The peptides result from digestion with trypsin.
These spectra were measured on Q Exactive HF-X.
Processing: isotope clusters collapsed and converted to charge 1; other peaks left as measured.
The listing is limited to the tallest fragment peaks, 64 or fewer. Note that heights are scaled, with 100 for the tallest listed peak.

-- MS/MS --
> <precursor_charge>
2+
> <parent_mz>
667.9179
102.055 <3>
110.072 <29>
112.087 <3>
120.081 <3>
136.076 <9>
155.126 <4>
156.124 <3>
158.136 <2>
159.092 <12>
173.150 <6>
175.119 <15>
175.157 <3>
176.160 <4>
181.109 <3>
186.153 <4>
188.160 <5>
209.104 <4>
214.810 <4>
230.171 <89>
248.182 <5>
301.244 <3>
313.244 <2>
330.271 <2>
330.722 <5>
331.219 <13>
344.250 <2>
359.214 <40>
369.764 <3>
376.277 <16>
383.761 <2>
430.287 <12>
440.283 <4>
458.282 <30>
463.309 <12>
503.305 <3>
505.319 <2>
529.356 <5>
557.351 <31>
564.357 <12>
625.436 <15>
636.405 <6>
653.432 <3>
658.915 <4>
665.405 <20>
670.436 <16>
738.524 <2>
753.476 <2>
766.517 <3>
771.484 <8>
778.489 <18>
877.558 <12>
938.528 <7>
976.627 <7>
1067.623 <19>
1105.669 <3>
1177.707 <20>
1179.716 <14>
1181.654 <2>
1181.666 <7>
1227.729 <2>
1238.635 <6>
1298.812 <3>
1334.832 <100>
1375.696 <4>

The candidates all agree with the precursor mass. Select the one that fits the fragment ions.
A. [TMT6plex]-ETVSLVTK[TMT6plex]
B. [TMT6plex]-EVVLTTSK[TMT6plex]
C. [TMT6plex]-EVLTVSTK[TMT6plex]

(B)

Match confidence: very high, 99%
Annotation: 102.055 [immonium E] | 230.171 [cleaved tag] | 331.219 [a1+] | 359.214 [b1+] | 376.277 [y1+] | 430.287 [a2+] | 458.282 [b2+] | 463.309 [y2+] | 529.356 [a3+] | 557.351 [b3+] | 564.357 [y3+] | 658.915 [precursor-H2O++] | 665.405 [y4+] | 670.436 [b4+] | 753.476 [b5-H2O+] | 771.484 [b5+] | 778.489 [y5+] | 877.558 [y6+] | 976.627 [y7+] | 1334.832 [precursor+]